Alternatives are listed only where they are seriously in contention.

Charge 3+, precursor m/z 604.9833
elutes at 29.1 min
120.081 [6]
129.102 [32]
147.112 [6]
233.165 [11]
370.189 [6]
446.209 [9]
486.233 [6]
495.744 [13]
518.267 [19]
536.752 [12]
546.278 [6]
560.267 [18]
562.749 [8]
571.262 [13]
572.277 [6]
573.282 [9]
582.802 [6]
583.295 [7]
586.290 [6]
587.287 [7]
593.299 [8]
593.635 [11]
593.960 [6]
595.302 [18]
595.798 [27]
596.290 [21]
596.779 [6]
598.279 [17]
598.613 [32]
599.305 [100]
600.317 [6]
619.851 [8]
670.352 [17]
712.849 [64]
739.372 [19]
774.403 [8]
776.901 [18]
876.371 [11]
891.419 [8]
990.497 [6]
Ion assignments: 599.305 [parent-NH3+++], 712.849 [y12++], 129.102 [y1-H2O+], 518.267 [y13+++], 776.901 [y13++], 571.262 [y9++], 233.165 [a2+], 562.749 [y9-NH3++], 120.081 [F immonium], 147.112 [y1+]
Sequence: FLKPSVC[Carbamidomethyl]YKMEPVSK
Conf.: good
Chemical formula: C83H133N19O22S2
Explained intensity: 45%
Measured neutral mass: 1811.928 Da
Order taken from the database: F1-L2, P4-V6, C7-S14

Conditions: For these spectra the fragmentation method was HCD. Material: synthetic peptides.